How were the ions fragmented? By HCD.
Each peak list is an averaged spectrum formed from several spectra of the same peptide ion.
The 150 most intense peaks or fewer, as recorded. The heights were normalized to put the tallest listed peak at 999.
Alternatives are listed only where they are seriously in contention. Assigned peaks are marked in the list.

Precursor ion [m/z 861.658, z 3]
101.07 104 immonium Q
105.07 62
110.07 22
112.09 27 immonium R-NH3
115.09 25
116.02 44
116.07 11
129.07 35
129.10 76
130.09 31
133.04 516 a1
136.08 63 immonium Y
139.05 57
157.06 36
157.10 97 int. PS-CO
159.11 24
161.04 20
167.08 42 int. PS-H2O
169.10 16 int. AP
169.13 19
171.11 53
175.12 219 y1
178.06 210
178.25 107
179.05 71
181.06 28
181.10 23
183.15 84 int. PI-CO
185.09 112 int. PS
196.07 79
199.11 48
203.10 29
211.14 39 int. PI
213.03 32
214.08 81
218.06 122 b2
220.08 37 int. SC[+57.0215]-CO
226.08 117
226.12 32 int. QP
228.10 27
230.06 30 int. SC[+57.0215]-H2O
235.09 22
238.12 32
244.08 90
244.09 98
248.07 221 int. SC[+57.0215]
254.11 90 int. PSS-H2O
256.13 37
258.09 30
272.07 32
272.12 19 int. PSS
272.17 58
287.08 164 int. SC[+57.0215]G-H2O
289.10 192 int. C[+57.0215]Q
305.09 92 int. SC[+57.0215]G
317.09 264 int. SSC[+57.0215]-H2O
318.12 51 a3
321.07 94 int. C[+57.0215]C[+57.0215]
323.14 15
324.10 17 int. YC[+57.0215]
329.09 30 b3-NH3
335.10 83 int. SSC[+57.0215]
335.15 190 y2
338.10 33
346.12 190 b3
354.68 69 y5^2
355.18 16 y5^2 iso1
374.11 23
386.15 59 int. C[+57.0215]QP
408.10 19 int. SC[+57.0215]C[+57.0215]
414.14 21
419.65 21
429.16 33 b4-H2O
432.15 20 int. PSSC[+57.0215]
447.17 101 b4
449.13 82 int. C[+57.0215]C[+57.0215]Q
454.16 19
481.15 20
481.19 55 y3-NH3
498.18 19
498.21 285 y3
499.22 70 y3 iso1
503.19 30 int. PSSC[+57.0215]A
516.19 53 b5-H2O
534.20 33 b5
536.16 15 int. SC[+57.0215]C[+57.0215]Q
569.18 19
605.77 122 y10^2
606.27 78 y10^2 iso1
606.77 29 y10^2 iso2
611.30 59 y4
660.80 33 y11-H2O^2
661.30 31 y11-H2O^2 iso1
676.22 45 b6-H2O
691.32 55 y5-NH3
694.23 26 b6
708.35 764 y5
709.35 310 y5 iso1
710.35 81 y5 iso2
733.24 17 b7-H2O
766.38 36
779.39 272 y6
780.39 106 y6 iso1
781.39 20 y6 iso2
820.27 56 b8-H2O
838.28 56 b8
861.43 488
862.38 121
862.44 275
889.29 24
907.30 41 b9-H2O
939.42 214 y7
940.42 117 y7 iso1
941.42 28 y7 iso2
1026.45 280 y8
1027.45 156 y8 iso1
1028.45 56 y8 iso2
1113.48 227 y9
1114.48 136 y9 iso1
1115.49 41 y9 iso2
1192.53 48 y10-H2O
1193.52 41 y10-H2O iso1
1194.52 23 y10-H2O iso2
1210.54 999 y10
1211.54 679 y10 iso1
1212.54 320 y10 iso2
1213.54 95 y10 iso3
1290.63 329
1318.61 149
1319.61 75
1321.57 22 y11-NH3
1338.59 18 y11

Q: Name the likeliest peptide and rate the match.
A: {"C[+57.0215]GQTSC[+57.0215]GSSC[+57.0215]C[+57.0215]QPSSC[+57.0215]APIYC[+57.0215]R": "secure, 99%"}

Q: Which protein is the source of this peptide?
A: Keratin-associated protein 9-7 (KRTAP9-7, A8MTY7), residues 91 to 112.

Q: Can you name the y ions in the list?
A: y1, y2, y3, y4, y5, y6, y7, y8, y9, y10 and y11.